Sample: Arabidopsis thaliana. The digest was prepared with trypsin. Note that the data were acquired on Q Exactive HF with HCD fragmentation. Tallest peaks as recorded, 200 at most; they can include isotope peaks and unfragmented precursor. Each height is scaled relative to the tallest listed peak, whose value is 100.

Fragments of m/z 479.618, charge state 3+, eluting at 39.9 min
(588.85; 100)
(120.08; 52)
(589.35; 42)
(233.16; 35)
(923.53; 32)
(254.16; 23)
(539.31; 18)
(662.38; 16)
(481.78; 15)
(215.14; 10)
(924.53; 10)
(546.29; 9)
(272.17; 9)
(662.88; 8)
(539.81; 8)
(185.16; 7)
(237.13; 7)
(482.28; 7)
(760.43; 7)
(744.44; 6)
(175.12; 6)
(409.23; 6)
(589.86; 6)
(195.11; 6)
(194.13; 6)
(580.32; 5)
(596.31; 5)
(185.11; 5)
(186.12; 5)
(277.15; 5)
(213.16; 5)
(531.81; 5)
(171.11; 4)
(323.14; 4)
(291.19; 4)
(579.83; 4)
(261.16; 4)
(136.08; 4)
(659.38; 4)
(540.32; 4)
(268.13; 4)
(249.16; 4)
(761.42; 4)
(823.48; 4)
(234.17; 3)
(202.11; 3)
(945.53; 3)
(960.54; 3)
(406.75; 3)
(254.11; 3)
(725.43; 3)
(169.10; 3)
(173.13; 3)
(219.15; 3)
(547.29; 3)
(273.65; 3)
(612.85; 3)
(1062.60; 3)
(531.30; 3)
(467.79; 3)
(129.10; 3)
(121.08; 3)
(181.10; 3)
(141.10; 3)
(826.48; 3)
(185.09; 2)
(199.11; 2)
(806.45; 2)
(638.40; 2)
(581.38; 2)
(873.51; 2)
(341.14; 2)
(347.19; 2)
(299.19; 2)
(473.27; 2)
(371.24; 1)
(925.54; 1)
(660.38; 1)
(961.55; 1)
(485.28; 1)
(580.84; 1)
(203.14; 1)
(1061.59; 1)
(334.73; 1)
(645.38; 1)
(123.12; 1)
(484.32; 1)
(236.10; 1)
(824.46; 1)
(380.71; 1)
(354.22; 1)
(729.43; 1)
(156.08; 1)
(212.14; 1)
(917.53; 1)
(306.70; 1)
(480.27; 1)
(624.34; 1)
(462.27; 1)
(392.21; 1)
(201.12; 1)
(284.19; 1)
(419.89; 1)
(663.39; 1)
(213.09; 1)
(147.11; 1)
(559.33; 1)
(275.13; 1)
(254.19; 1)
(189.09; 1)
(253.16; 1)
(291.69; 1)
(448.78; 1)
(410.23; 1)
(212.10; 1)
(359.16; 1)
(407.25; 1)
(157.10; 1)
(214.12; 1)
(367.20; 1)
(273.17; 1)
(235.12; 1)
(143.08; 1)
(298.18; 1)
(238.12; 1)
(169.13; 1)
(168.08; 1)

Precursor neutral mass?
1435.832 Da = 3 × (m/z − 1.00728).

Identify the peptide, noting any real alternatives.
IFPRPTSGPLRPV
Certainty: secure

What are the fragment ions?
y11(2+) 588.85 | imm. F 120.08 | y11(2+)+i 589.35 | a2 233.16 | y9 923.53 | int PR 254.16 | y12(2+) 662.38 | y2 215.14 | y9+i 924.53 | y12(2+)+i 662.88 | int PRPTSG 596.31 | y3(2+) 186.12 | y10-NH3(2+) 531.81 | int PT-CO 171.11 | y5(2+) 291.19 | b2 261.16 | a2+i 234.17 | y7 725.43 | y10-NH3 1062.60 | imm. F+i 121.08 | int PT-H2O 181.10 | y8 826.48 | int PT 199.11 | y6 638.40 | y5 581.38 | y3 371.24 | y9+2i 925.54 | y4 484.32 | y3-NH3 354.22 | y9(2+) 462.27 | y12(2+)+2i 663.39 | int TS 189.09 | y5(2+)+i 291.69

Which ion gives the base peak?
Ion y11(2+) is the peak at m/z 588.85: the last 11 residues (PRPTSGPLRPV), charge 2+.

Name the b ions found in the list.
b2.